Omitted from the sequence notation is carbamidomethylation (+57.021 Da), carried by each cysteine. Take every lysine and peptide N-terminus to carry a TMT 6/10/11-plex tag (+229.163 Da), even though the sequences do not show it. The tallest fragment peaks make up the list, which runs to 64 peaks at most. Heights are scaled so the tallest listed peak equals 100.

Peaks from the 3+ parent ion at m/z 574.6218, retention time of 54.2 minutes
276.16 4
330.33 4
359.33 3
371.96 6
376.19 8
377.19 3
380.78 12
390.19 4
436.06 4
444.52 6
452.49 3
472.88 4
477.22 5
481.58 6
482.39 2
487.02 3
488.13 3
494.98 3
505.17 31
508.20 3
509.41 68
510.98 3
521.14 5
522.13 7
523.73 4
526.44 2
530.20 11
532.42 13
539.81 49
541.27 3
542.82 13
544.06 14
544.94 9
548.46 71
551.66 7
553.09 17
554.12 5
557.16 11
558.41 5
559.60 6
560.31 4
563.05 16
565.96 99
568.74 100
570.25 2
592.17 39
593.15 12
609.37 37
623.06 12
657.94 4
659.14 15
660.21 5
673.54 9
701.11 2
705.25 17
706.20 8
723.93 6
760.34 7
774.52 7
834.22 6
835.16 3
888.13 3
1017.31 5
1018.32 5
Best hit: SNEVTQEISDNTR
Assignment confidence: near certain, 99%
Close rivals: nothing close
Formula: C66[13C]4H117N20[15N]O29; Monoisotopic mass: 1720.8431 Da; Error: +0.3 ppm; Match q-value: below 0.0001; Taxon: Mus musculus; Precursor neutral mass: 1720.844 Da
Peak assignments:
276.16 4 y2+
330.33 4 ?
359.33 3 ?
371.96 6 ?
376.19 8 ?
377.19 3 ?
380.78 12 b5++
390.19 4 y3+
436.06 4 ?
444.52 6 ?
452.49 3 ?
472.88 4 ?
477.22 5 ?
481.58 6 ?
482.39 2 ?
487.02 3 ?
488.13 3 ?
494.98 3 ?
505.17 31 y4+
508.20 3 ?
509.41 68 b7++
510.98 3 ?
521.14 5 ?
522.13 7 ?
523.73 4 ?
526.44 2 ?
530.20 11 ?
532.42 13 y9++
539.81 49 ?
541.27 3 ?
542.82 13 ?
544.06 14 ?
544.94 9 ?
548.46 71 ?
551.66 7 ?
553.09 17 ?
554.12 5 ?
557.16 11 b8-H2O++ or b8-NH3++
558.41 5 ?
559.60 6 ?
560.31 4 b3+
563.05 16 ?
565.96 99 b8++
568.74 100 prec-H2O+++
570.25 2 ?
592.17 39 y5+
593.15 12 y5+ isotope
609.37 37 b9++
623.06 12 ?
657.94 4 ?
659.14 15 b4+
660.21 5 b4+ isotope
673.54 9 ?
701.11 2 ?
705.25 17 y6+
706.20 8 y6+ isotope
723.93 6 ?
760.34 7 b5+
774.52 7 ?
834.22 6 y7+
835.16 3 y7+ isotope
888.13 3 ?
1017.31 5 b7+
1018.32 5 ?

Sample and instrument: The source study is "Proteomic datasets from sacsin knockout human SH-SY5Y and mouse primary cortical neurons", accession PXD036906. Material from Mus musculus was analysed. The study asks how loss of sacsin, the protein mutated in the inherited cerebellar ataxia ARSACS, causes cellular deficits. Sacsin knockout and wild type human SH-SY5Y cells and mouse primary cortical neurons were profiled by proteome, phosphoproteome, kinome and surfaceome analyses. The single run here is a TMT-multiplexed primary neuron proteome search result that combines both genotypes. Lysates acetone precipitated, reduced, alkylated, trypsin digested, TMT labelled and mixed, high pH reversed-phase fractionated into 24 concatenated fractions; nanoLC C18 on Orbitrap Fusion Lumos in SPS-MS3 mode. Digestion: trypsin. Fragmentation | CID. Fragments were measured at unit resolution, so match them within 0.5 m/z.